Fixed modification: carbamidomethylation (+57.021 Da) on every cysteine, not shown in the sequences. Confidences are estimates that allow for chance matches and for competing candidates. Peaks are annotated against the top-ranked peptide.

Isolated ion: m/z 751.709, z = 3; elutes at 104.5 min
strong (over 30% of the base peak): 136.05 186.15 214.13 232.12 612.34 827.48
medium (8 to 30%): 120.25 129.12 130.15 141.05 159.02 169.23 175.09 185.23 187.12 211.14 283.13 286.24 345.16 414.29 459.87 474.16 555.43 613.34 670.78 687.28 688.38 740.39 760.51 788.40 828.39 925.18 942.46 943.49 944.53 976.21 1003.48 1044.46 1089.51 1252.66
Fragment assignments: 175.09: y1, 232.12: y2, 555.43: y5, 612.34: y6, 740.39: y7, 827.48: y8, 414.29: y8^2, 942.46: y9, 1089.51: y10, 1252.66: y11, 214.13: b2, 687.28: b6, 186.15: a2, 345.16: y3 or b3, 136.05: immonium Y, 159.02: immonium W, 613.34: y6 isotope, 828.39: y8 isotope
Candidate peptides:
1. NVMDKVWQYFDSQGPLIGR (very strong, 99%)
Mods: none; Formula: C102H153N27O29S; Theoretical neutral mass: 2252.1048 Da; Intensity explained: 61%; Backbone bonds with an ion: 11 of 18; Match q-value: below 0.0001; From protein: Amidohydrolase 2 (MSMEI_0612, I7FDU9)

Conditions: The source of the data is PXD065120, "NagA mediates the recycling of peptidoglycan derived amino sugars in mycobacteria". The sample analysed here came from Mycolicibacterium smegmatis. Sample conditions: material: whole cells; medium: Middlebrook 7H9; time: mid-exponential phase (OD600 0.8); genotype: nagA deletion mutant. Cleaved with trypsin. These spectra were measured on Orbitrap Fusion. Fragment tolerance: 0.5 m/z.